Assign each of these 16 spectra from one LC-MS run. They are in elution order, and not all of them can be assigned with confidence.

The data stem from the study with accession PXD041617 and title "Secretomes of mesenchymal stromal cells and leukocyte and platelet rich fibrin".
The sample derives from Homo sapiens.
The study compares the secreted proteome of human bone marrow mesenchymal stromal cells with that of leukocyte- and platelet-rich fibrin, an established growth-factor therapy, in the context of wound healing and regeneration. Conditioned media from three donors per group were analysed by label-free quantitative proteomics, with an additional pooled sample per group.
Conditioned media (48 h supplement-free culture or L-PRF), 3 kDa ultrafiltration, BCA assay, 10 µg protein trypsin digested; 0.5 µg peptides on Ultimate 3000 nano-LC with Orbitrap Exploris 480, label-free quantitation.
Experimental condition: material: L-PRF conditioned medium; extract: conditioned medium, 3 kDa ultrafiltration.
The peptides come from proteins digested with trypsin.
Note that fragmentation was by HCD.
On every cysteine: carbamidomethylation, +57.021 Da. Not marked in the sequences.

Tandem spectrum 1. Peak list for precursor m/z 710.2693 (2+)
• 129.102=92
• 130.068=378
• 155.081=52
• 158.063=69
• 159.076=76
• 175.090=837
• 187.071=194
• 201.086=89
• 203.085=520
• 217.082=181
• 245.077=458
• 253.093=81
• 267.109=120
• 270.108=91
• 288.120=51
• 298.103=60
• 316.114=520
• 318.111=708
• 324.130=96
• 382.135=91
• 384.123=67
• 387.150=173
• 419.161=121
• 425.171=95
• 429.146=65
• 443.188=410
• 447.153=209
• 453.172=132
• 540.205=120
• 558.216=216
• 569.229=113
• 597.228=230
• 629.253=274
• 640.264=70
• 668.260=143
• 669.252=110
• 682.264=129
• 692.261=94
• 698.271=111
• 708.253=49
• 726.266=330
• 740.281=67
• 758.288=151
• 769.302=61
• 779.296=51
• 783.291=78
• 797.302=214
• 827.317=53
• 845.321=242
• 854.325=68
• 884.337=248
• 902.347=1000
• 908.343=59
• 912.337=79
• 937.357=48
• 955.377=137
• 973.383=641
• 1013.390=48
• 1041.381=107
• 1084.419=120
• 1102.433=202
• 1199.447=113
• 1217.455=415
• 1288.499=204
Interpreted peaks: y4 at 443.188, y5 at 558.216, y6 at 629.253, y7 at 758.288, y8 at 845.321, y9 at 902.347, y10 at 973.383, y11 at 1102.433, y12 at 1217.455, y13 at 1288.499, b2 at 203.085, b3 at 318.111, b4 at 447.153, y2-H2O at 159.076, y3-H2O at 288.120, y4-H2O at 425.171, y5-H2O at 540.205, y7-H2O at 740.281, y8-H2O at 827.317, y9-H2O at 884.337, y10-H2O at 955.377, y11-H2O at 1084.419, y12-H2O at 1199.447, b4-H2O at 429.146, a2 at 175.090, a4 at 419.161, internal AD at 187.071, internal EA at 201.086, internal SE at 217.082, internal DE at 245.077, internal DH at 253.093, internal HE at 267.109, internal ADE-H2O at 298.103, internal ADE at 316.114, internal ADH at 324.130, internal DHE at 382.135, internal ADEA at 387.150, internal EADH at 453.172
Peptide call: MADEAGSEADHEGT
Match confidence: almost certain, 99%
Backbone bonds with an ion: 10 of 13; Source protein: Fibrinogen alpha chain (FGA, P02671); Position in protein: 603-616

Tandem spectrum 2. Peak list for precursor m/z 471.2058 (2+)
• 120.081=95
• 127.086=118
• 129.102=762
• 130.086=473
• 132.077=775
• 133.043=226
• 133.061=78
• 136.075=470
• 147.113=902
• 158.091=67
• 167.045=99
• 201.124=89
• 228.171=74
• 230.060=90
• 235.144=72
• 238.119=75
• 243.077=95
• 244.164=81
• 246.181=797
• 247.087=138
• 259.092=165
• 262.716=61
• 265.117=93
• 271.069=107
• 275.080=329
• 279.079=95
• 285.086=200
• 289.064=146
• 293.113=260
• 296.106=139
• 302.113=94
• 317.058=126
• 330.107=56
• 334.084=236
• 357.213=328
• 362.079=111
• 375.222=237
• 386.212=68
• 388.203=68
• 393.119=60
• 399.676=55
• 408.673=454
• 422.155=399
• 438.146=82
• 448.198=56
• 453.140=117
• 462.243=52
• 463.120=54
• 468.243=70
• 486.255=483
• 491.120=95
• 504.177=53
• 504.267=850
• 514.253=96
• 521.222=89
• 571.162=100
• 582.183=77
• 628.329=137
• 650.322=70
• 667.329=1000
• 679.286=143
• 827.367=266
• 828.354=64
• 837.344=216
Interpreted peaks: y1 at 147.113, y2 at 246.181, y3 at 375.222, y4 at 504.267, y5 at 667.329, y6 at 827.367, b2 at 275.080, b3 at 438.146, y1-H2O at 129.102, y1-NH3 at 130.086, y2-H2O at 228.171, y3-H2O at 357.213, y4-H2O at 486.255, a2 at 247.087, internal EE at 259.092, internal YE-CO at 265.117, internal YE at 293.113, internal YEE at 422.155, internal YEEV at 521.222, internal CYEE at 582.183, imm. C(cam) at 133.043, imm. Y at 136.075
Peptide call: NCYEEVK
Match confidence: almost certain, 99%
Backbone bonds with an ion: 6 of 6; Source protein: Cofilin-1 (CFL1, P23528); Position in protein: 138-144

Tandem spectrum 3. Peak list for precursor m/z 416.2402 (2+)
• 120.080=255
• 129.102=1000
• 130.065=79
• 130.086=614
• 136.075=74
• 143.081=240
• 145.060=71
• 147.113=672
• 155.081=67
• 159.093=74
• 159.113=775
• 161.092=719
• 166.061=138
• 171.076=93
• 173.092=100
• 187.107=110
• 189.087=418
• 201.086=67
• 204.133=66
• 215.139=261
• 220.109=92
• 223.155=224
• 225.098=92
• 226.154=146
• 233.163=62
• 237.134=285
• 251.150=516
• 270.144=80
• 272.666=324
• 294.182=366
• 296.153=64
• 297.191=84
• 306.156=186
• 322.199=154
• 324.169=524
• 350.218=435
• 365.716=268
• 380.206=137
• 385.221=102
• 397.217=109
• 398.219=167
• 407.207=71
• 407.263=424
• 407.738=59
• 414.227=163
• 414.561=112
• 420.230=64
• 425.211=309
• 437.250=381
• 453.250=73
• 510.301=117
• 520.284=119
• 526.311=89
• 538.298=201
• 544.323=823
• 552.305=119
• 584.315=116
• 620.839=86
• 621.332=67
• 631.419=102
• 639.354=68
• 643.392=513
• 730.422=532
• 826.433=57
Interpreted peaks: y1 at 147.113, y2 at 294.182, y3 at 407.263, y4 at 544.323, y4²⁺ at 272.666, y5 at 643.392, y5²⁺ at 322.199, y6 at 730.422, y6²⁺ at 365.716, b2 at 189.087, b4 at 425.211, b5 at 538.298, y1-H2O at 129.102, y1-NH3 at 130.086, y4-H2O at 526.311, b2-H2O at 171.076, b3-H2O at 270.144, b4-H2O at 407.207, b5-H2O at 520.284, a2 at 161.092, a4 at 397.217, a5 at 510.301, internal SV-CO at 159.113, internal SV at 187.107, internal HL-CO at 223.155, internal VH at 237.134, internal HL at 251.150, internal SVH-H2O at 306.156, internal SVH at 324.169, internal VHL at 350.218, internal HLF at 398.219, internal SVHL at 437.250, imm. F at 120.080
Peptide call: TSVHLFK
Match confidence: almost certain, 99%
Backbone bonds with an ion: 6 of 6; Source protein: Coagulation factor XIII A chain (F13A1, P00488); Position in protein: 49-55

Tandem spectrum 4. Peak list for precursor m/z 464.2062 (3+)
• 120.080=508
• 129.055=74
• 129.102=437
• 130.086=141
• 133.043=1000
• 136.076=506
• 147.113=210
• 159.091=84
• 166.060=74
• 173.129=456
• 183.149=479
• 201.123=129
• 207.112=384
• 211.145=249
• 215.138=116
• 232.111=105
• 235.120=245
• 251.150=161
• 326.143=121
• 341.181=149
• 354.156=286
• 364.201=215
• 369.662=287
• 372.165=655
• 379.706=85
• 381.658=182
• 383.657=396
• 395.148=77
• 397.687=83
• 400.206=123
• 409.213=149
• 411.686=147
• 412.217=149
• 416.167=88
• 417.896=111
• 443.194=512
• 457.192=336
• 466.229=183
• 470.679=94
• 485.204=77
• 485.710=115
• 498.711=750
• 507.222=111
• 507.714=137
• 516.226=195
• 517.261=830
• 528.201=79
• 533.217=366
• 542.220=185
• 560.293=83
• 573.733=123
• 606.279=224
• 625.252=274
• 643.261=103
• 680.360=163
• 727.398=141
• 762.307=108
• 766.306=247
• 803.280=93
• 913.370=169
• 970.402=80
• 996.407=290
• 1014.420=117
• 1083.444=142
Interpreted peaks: b3 at 372.165, b5 at 606.279, b6 at 766.306, b6²⁺ at 383.657, b7 at 913.370, b7²⁺ at 457.192, b8 at 1014.420, b8²⁺ at 507.714, b3-H2O at 354.156, b8-H2O at 996.407, b8-H2O²⁺ at 498.711, a2 at 207.112, internal PHC at 395.148, internal PHCF at 542.220, internal PHCFT at 643.261, imm. F at 120.080, imm. C(cam) at 133.043, imm. Y at 136.076
Peptide call: AYHPHCFTCVV
Match confidence: highly likely, 95%
Backbone bonds with an ion: 5 of 10; Source protein: Zyxin (ZYX, Q15942); Position in protein: 462-472

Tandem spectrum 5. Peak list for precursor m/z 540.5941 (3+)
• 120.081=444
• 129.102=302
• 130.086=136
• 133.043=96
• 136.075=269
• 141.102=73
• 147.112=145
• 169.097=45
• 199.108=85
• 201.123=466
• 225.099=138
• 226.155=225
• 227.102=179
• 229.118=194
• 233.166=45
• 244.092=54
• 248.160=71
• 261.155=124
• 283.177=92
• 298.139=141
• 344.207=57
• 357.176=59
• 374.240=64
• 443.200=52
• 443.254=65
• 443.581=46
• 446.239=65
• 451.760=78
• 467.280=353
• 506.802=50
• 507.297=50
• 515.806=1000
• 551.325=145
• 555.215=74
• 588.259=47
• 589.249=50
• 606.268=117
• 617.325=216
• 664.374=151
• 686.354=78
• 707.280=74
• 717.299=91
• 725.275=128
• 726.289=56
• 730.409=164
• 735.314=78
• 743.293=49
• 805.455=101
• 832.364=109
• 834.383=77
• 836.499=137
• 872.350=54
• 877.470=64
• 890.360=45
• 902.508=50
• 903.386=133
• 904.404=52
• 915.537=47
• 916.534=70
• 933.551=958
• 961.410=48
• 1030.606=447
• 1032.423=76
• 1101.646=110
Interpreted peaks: y1 at 147.112, y2 at 261.155, y3 at 374.240, y5 at 617.325, y6 at 730.409, y7 at 877.470, b2 at 225.099, b5 at 555.215, b7 at 743.293, b8 at 890.360, y1-H2O at 129.102, y1-NH3 at 130.086, b8-H2O at 872.350, imm. F at 120.081
Peptide call: SHSQDTSFLNELNK
Match confidence: almost certain, 99%
Backbone bonds with an ion: 8 of 13; Source protein: Complement component C8 alpha chain (C8A, P07357); Position in protein: 268-281

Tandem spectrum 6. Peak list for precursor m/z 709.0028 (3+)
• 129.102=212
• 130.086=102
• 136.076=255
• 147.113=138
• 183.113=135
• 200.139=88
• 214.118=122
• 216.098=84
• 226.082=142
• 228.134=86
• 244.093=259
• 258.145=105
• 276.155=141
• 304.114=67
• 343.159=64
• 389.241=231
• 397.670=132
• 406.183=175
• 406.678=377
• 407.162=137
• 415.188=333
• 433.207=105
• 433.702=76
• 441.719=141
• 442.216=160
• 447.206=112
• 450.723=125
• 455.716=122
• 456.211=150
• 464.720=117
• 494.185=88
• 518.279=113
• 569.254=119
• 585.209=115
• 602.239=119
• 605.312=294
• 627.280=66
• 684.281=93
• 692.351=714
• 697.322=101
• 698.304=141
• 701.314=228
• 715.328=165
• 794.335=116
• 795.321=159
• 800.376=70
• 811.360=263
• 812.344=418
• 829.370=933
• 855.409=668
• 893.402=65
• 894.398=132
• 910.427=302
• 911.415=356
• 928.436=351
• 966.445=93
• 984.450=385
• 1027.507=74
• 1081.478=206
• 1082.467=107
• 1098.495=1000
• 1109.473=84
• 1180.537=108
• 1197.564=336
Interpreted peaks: y1 at 147.113, y2 at 276.155, y3 at 389.241, y4 at 518.279, y5 at 605.312, y6 at 692.351, y7 at 855.409, y8 at 984.450, y9 at 1098.495, y10 at 1197.564, b2 at 228.134, b6 at 715.328, b7 at 829.370, b7²⁺ at 415.188, b8 at 928.436, b8²⁺ at 464.720, b9 at 1027.507, y1-H2O at 129.102, y1-NH3 at 130.086, y2-H2O at 258.145, y8-H2O at 966.445, y9-NH3 at 1081.478, y10-NH3 at 1180.537, b5-NH3 at 569.254, b6-H2O at 697.322, b6-NH3 at 698.304, b7-H2O at 811.360, b7-NH3 at 812.344, b7-H2O²⁺ at 406.183, b7-NH3²⁺ at 406.678, b8-H2O at 910.427, b8-NH3 at 911.415, b8-H2O²⁺ at 455.716, b8-NH3²⁺ at 456.211, b11-NH3²⁺ at 627.280, a2 at 200.139, internal NV at 214.118, internal EN-CO at 216.098, internal EN-H2O at 226.082, internal EN at 244.093, internal SSE at 304.114, internal ENV at 343.159, internal NEYS at 494.185, imm. Y at 136.076
Peptide call: QVKDN[Deamidated]ENVVNEYSSELEK
Match confidence: highly likely, 85%
Alternative assignments: Q[Deamidated]VKDNENVVNEYSSELEK, less likely, 5%
Backbone bonds with an ion: 13 of 17; Source protein: Fibrinogen beta chain (FGB, P02675); Position in protein: 161-178

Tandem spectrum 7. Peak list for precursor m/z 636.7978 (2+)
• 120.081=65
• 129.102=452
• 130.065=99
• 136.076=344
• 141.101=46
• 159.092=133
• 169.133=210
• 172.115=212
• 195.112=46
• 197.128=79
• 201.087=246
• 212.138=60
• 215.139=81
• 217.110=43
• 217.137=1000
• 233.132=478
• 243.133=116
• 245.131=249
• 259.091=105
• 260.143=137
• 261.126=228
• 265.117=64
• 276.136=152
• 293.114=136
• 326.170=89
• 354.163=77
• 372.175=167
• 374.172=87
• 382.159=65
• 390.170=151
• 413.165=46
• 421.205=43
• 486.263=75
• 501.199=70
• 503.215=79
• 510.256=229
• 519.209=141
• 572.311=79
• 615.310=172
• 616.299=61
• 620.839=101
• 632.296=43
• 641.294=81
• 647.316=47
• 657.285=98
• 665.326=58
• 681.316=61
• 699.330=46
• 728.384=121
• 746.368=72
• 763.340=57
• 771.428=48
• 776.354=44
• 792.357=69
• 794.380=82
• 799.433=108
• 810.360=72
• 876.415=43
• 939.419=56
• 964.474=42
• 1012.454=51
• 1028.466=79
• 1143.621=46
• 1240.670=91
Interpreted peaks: y3 at 382.159, y4 at 510.256, y5 at 641.294, y8 at 1012.454, b2 at 261.126, b3 at 390.170, b4 at 519.209, b5 at 632.296, b6 at 763.340, y2-H2O at 201.087, b2-CH4SO at 197.128, b3-CH4SO at 326.170, b4-H2O at 501.199, a2 at 233.132, internal LEE-H2O at 354.163, internal LEE at 372.175, internal EIM at 374.172, internal KYE at 421.205, internal EEIM at 503.215, imm. Y at 136.076
Peptide call: M[Oxidation]LEEIMKYEA
Match confidence: highly likely, 90%
Alternative assignments: MLEEIM[Oxidation]KYEA, less likely, 5%
Backbone bonds with an ion: 6 of 9; Source protein: Fibrinogen gamma chain (FGG, P02679); Position in protein: 115-124

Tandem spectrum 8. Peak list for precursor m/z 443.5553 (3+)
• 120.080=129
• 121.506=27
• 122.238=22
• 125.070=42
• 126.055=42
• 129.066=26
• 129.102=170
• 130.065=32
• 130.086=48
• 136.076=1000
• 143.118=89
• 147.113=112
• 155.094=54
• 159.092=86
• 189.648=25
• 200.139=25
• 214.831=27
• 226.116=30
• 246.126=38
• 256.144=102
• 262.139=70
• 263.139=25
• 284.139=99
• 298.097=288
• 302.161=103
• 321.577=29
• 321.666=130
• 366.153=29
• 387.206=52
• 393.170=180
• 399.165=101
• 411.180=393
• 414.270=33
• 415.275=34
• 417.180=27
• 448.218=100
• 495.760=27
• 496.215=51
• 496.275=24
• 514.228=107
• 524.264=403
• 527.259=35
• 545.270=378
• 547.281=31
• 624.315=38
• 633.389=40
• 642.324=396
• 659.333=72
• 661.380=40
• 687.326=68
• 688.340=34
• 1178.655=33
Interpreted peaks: y1 at 147.113, y2 at 262.139, y3 at 448.218, y4 at 545.270, y5 at 642.324, y5²⁺ at 321.666, b2 at 298.097, b3 at 411.180, b4 at 524.264, b5 at 687.326, y1-H2O at 129.102, y1-NH3 at 130.086, y4-H2O at 527.259, y5-H2O at 624.315, b3-H2O at 393.170, a5 at 659.333, internal PW-CO at 256.144, internal PW at 284.139, internal CLL at 387.206, internal PWD at 399.165, internal PPWD at 496.215, imm. Y at 136.076, imm. W at 159.092
Peptide call: HCLLYPPWDK
Match confidence: almost certain, 99%
Backbone bonds with an ion: 8 of 9

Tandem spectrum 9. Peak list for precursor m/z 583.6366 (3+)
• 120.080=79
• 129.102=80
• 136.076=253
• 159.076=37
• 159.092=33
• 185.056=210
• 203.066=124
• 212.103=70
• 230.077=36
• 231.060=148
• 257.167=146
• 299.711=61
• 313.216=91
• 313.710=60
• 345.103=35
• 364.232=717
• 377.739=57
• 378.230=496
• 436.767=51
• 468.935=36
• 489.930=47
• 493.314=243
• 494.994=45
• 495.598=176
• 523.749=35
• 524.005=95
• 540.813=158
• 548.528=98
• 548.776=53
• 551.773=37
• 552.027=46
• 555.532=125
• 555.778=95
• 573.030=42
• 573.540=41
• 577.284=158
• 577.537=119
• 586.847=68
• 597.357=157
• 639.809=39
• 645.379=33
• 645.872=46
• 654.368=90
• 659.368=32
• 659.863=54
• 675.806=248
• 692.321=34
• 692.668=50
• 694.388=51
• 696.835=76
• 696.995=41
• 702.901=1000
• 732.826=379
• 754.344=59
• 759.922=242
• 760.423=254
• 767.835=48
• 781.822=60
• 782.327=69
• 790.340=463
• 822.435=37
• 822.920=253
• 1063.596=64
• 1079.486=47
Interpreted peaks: y9²⁺ at 540.813, y10²⁺ at 597.357, y11²⁺ at 654.368, y12²⁺ at 702.901, y12³⁺ at 468.935, y13²⁺ at 759.922, b2 at 231.060, b3 at 345.103, b12²⁺ at 694.388, y9-NH3 at 1063.596, y11-H2O²⁺ at 645.379, y11-NH3²⁺ at 645.872, a2 at 203.066, y13²⁺ isotope at 760.423
Peptide call: DDNPNLPRLVRPEVD
Match confidence: highly likely, 90%
Backbone bonds with an ion: 6 of 14; Source protein: Albumin (ALB, P02768); Position in protein: 131-145

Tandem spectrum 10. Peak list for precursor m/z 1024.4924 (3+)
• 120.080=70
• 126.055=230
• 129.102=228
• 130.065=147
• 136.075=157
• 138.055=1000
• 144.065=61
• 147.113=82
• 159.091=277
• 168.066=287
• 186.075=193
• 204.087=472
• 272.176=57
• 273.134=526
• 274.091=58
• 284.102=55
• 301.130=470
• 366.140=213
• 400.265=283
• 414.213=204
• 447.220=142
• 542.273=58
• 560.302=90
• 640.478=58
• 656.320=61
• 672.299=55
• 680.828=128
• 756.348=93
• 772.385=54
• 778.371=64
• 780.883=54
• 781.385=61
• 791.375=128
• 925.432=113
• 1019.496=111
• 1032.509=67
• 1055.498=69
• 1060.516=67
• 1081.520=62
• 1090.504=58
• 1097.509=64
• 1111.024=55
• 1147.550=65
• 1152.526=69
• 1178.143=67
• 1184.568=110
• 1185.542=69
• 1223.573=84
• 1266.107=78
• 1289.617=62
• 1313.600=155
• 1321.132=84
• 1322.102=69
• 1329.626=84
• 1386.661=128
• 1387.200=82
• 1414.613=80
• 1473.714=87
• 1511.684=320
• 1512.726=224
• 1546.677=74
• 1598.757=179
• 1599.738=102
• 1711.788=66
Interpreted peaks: y1 at 147.113, y4 at 447.220, y5 at 560.302, y6 at 778.371, y7 at 925.432, y11 at 1313.600, y13 at 1511.684, y13²⁺ at 756.348, y14 at 1598.757, y19²⁺ at 1055.498, y23²⁺ at 1329.626, b2 at 301.130, b3 at 414.213, b4 at 542.273, b8 at 1019.496, b10 at 1223.573, b11²⁺ at 680.828, b12 at 1473.714, b13²⁺ at 780.883, b20²⁺ at 1147.550, y1-H2O at 129.102, y20-H2O²⁺ at 1111.024, y23-NH3²⁺ at 1321.132, b2-NH3 at 284.102, a2 at 273.134, imm. F at 120.080, imm. Y at 136.075, imm. W at 159.091, b13²⁺ isotope at 781.385
Peptide call: NWIQYKEGFGHLSPTGTTEFW[Dioxidation]LGNEK
Match confidence: highly likely, 90%
Backbone bonds with an ion: 15 of 25; Source protein: Fibrinogen gamma chain (FGG, P02679); Position in protein: 233-258

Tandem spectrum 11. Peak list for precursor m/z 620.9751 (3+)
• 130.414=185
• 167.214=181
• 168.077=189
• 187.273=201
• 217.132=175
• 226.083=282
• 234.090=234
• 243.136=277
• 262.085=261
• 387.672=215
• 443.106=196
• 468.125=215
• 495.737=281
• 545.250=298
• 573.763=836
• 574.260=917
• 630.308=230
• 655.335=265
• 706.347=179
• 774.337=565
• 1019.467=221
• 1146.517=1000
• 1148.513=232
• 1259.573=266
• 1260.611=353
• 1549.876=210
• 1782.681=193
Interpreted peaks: b2 at 262.085, b6 at 774.337, b6²⁺ at 387.672, b9²⁺ at 545.250, b10 at 1146.517, b10²⁺ at 573.763, b11²⁺ at 630.308, a2 at 234.090, b10²⁺ isotope at 574.260
Peptide call: CTPRVCPFAGILENGAV
Match confidence: highly likely, 85%
Backbone bonds with an ion: 5 of 16; Source protein: Beta-2-glycoprotein 1 (APOH, P02749); Position in protein: 79-95

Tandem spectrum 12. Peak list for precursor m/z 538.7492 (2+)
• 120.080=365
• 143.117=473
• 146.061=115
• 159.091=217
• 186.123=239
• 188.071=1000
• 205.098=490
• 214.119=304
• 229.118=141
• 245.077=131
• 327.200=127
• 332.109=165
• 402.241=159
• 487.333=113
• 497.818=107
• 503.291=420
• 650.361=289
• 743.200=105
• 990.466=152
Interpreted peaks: y1 at 205.098, b2 at 214.119, b3 at 327.200, a2 at 186.123, internal DSE at 332.109, imm. W at 159.091
Peptide call: NVLDSEDVW
Match confidence: more likely than not, 70%

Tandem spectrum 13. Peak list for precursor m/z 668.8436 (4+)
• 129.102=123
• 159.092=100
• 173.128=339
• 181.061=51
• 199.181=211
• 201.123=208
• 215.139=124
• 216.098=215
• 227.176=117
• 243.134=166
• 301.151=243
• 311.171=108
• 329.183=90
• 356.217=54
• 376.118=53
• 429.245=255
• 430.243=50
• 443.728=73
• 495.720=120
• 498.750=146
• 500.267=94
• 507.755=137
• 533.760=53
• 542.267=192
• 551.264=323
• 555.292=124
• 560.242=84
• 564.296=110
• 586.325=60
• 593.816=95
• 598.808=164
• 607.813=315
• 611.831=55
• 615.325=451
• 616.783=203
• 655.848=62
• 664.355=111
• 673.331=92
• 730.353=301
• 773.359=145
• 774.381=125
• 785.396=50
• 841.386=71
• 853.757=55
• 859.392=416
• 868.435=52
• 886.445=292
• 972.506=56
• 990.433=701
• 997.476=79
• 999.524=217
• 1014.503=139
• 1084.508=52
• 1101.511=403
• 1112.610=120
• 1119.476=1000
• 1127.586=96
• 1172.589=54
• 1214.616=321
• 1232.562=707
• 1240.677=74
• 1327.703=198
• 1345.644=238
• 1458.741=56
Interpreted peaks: y3 at 301.151, y4 at 429.245, y5 at 615.325, y6 at 730.353, y7 at 859.392, y8 at 990.433, y8²⁺ at 495.720, y9 at 1119.476, y9²⁺ at 560.242, y10 at 1232.562, y10²⁺ at 616.783, y11 at 1345.644, y11²⁺ at 673.331, y12 at 1458.741, y20²⁺ at 1172.589, y22³⁺ at 853.757, b2 at 201.123, b3 at 329.183, b11 at 1214.616, b11²⁺ at 607.813, b12 at 1327.703, b12²⁺ at 664.355, y1-H2O at 129.102, y7-H2O at 841.386, b3-H2O at 311.171, b11-H2O²⁺ at 598.808, b12-NH3²⁺ at 655.848, a2 at 173.128, internal LL-CO at 199.181, internal LT at 215.139, internal SQ at 216.098, internal LL at 227.176, internal EL at 243.134, internal ELL at 356.217, internal MED at 376.118, imm. W at 159.092
Peptide call: ISQLTRMGPTELLIEMEDWKGD[Dehydrated]K
Match confidence: highly likely, 90%
Backbone bonds with an ion: 13 of 22; Source protein: Fibrinogen beta chain (FGB, P02675); Position in protein: 329-351

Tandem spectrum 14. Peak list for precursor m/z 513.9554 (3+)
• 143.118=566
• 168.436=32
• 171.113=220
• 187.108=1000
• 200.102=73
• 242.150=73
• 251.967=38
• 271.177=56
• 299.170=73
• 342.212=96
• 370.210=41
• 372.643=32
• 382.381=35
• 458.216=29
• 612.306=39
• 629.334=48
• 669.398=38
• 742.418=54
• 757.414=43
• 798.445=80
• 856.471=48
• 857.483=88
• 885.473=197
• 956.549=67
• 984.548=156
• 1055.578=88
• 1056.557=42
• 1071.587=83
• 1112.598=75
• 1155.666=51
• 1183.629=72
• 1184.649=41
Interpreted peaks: y2 at 187.108, y6 at 629.334, y7 at 742.418, y9 at 984.548, y10 at 1071.587, b2 at 171.113, b3 at 242.150, b4 at 299.170, b5 at 370.210, b9 at 798.445, y6-NH3 at 612.306, a2 at 143.118, a4 at 271.177, a5 at 342.212, internal AQ at 200.102
Peptide call: GLAGAVSELLRSAQPA
Match confidence: almost certain, 99%
Backbone bonds with an ion: 9 of 15; Source protein: Talin-1 (TLN1, Q9Y490); Position in protein: 614-629

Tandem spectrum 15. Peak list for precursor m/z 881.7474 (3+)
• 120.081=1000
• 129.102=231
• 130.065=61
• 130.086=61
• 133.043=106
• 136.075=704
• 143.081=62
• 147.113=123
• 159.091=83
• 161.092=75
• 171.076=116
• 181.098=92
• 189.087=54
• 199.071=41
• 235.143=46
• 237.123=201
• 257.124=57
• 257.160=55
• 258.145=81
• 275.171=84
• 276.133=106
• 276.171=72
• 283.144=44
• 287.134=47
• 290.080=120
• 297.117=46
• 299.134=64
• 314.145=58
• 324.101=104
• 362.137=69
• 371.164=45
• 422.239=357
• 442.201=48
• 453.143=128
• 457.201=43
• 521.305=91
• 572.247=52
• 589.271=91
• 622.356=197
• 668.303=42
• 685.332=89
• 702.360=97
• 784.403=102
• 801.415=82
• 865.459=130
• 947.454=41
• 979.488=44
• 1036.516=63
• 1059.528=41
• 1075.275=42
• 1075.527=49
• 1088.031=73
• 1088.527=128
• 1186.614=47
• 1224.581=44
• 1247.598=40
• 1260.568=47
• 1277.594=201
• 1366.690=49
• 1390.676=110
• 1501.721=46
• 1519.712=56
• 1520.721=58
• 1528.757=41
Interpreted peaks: y1 at 147.113, y2 at 275.171, y3 at 422.239, y4 at 521.305, y5 at 622.356, y7 at 865.459, y8 at 979.488, y9 at 1036.516, y12 at 1277.594, y13 at 1390.676, y14 at 1519.712, b3 at 314.145, b4 at 442.201, b5 at 589.271, b6 at 702.360, b7 at 801.415, y1-H2O at 129.102, y1-NH3 at 130.086, y2-H2O at 257.160, y2-NH3 at 258.145, y12-NH3 at 1260.568, y14-H2O at 1501.721, b3-NH3 at 297.117, b5-NH3 at 572.247, b6-NH3 at 685.332, b7-NH3 at 784.403, b8-NH3 at 947.454, internal QQ at 257.124, internal QF at 276.133, internal CE at 290.080, internal YC at 324.101, internal NQQ at 371.164, internal YCE at 453.143, imm. F at 120.081, imm. C(cam) at 133.043, imm. Y at 136.075, imm. W at 159.091, y14 isotope at 1520.721
Peptide call: ANQQFLVYCEID[Dehydrated]GSGNGWTVFQK
Match confidence: about even, 45%
Alternative assignments: ANQQFLVYCEIDGS[Dehydrated]GNGWTVFQK, about even, 45%
Source protein: Fibrinogen gamma chain (FGG, P02679); Position in protein: 200-222

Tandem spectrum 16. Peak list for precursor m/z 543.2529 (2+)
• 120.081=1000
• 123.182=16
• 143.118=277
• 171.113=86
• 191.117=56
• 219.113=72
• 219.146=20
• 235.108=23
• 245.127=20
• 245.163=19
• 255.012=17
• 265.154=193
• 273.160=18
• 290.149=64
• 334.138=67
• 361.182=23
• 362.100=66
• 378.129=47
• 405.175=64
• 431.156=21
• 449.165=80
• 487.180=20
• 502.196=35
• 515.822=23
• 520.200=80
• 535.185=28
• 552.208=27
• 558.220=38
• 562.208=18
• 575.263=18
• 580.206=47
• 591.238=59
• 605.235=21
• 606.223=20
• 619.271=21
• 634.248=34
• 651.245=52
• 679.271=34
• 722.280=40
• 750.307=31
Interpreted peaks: y2 at 265.154, b2 at 171.113, b6 at 679.271, b7 at 750.307, a2 at 143.118, internal FA-CO at 191.117, internal FA at 219.113, internal FAA at 290.149, internal DFA at 334.138, internal MDD at 362.100, internal DDF at 378.129, internal DFAA at 405.175, internal DDFA at 449.165, imm. F at 120.081
Peptide call: AVMDDFAAFV
Match confidence: about even, 50%